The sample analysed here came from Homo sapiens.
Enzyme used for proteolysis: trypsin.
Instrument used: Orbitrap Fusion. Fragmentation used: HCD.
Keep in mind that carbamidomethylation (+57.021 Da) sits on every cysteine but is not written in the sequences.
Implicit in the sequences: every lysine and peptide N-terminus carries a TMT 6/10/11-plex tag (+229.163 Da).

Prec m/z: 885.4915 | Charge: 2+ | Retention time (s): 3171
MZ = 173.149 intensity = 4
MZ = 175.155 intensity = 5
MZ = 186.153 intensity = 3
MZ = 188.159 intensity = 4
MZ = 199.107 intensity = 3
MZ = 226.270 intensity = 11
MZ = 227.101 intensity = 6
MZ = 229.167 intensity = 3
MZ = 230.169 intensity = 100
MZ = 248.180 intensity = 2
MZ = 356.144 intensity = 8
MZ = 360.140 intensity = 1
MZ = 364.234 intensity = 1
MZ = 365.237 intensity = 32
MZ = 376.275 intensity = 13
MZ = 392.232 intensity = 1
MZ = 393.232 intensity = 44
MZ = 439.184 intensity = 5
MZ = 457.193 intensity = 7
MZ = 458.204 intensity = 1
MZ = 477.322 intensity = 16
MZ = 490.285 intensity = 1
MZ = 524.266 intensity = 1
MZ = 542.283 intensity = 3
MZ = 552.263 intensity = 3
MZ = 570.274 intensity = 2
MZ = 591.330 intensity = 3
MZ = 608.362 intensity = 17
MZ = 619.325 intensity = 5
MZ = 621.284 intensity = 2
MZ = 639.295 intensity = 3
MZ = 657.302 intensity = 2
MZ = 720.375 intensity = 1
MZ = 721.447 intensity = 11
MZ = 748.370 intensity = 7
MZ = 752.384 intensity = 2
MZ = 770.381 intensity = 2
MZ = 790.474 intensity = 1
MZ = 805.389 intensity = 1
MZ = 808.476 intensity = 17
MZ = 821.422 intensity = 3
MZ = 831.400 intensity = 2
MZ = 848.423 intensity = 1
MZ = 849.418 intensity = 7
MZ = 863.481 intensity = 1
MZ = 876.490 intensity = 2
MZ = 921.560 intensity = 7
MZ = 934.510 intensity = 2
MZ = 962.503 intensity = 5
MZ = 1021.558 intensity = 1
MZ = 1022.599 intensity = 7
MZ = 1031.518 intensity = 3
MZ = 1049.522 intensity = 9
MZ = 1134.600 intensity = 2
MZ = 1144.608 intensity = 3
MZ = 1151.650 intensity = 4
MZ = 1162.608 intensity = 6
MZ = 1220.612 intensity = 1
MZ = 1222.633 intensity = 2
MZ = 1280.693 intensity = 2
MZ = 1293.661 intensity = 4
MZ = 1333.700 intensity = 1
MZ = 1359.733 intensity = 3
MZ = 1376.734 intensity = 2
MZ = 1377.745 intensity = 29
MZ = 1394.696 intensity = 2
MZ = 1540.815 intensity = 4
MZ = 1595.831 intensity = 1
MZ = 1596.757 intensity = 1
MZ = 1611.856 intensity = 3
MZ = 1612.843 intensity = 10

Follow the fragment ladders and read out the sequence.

The neutral mass is 1768.968 Da for the 2+ precursor at m/z 885.4915.

With water plus a proton (19.018) as the starting point, the y ladder from the C-terminus reads:
y1 376.275: +357.257 = K(+229.16)
y2 477.322: +101.047 = T
y3 608.362: +131.040 = M
y4 721.447: +113.085 = L/I
y5 808.476: +87.029 = S
y6 921.560: +113.084 = L/I
y7 1022.599: +101.039 = T
y8 1151.650: +129.051 = E
y9 1280.693: +129.043 = E
y10 1377.745: +97.052 = P
Taking the last y ion from MH+ leaves 392.23 = Y with the terminal +229.16

b ions in order from the N-terminus, measured from a proton (1.007):
b1 393.232: +392.225 = Y with the terminal +229.16
b2 490.285: +97.053 = P
b3 619.325: +129.040 = E
b4 748.370: +129.045 = E
b5 849.418: +101.048 = T
b6 962.503: +113.085 = L/I
b7 1049.522: +87.019 = S
b8 1162.608: +113.086 = L/I
b9 1293.661: +131.053 = M
b10 1394.696: +101.035 = T
Whole peptide (MH+, less water) minus the last b ion: 357.27 = K(+229.16)

The assignment is YPEETLSLMTK, and calculation gives its mass as 1768.969 Da. Note that the steps do not separate L from I.

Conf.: 99%
Ion assignments:
internal PE-CO: 199.107
internal PE: 227.101
whole tag: 230.169
internal PEE: 356.144
internal EET: 360.140
a1: 365.237
y1: 376.275
b1: 393.232
internal PEET: 457.193
y2: 477.322
b2: 490.285
internal PEETL: 570.274
a3: 591.330
y3: 608.362
b3: 619.325
internal PEETLS: 657.302
a4: 720.375
y4: 721.447
b4: 748.370
y5-H2O: 790.474
y5: 808.476
a5: 821.422
b5-H2O: 831.400
b5: 849.418
precursor-H2O(2+): 876.490
y6: 921.560
a6: 934.510
b6: 962.503
y7: 1022.599
b7-H2O: 1031.518
b7: 1049.522
b8-H2O: 1144.608
y8: 1151.650
b8: 1162.608
y9: 1280.693
b9: 1293.661
y10-H2O: 1359.733
y10: 1377.745
b10: 1394.696